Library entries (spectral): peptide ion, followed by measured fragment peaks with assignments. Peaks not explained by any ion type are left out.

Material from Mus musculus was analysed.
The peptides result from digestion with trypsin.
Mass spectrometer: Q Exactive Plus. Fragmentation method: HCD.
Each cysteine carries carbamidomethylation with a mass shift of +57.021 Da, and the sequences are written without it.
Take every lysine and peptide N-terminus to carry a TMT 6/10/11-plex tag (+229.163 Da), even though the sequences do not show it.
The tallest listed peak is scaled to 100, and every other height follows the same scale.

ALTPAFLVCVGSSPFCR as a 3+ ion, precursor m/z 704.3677
120.081 100 Imm-F
133.043 17 Imm-C(cam)
169.096 7 PA internal
175.118 28 y1
230.169 35 whole tag
232.111 25 VC-CO internal
260.105 15 VC internal
301.206 10 b1
318.121 21 y2-NH3
414.290 18 b2
515.337 48 b3
562.241 16 y4-NH3
579.268 23 y4
594.379 9 b4-H2O
655.432 8 a5
666.300 10 y5
683.426 89 b5
753.331 11 y6
802.499 18 a6
810.352 56 y7
830.494 83 b6
909.420 19 y8
943.577 24 b7
1069.451 25 y9
1168.516 7 y10
Confidence: very high

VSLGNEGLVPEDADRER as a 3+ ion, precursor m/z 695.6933
102.055 23 Imm-E
112.087 10 Imm-R-NH3
175.119 57 y1
230.170 60 whole tag
230.634 62 y3(2+)
301.243 20 a1
304.161 16 y2
323.666 66 y5(2+)
329.238 27 b1
381.178 18 y6(2+)
416.270 24 b2
443.235 10 y3-NH3
460.261 20 y3
485.715 11 y8-NH3(2+)
494.227 56 y8(2+)
529.354 24 b3
586.374 37 b4
628.813 12 y11(2+)
629.312 13 y11(2+) M+1
700.417 44 b5
829.459 25 b6
886.481 100 b7
969.435 24 y8-H2O
970.427 34 y8-NH3
971.570 21 a8
987.446 23 y8
999.564 46 b8
1098.630 12 b9
Confidence: very high

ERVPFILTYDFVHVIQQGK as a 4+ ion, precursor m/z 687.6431
101.071 4 Imm-Q
110.071 100 Imm-H
120.081 30 Imm-F
136.075 30 Imm-Y
209.139 6 VH-CO internal
230.169 35 whole tag
237.133 6 VH internal
376.275 21 y1
433.296 22 y2
486.296 4 b6(2+)
542.837 5 b7(2+)
544.328 6 y3-NH3
561.354 15 y3
593.360 6 b8(2+)
616.337 7 b13(3+)
672.382 8 y4-NH3
674.894 4 b9(2+)
689.412 15 y4
732.405 68 b10(2+)
802.495 19 y5
805.939 31 b11(2+)
841.472 6 b5-NH3
855.472 21 b12(2+)
901.563 4 y6
Confidence: very high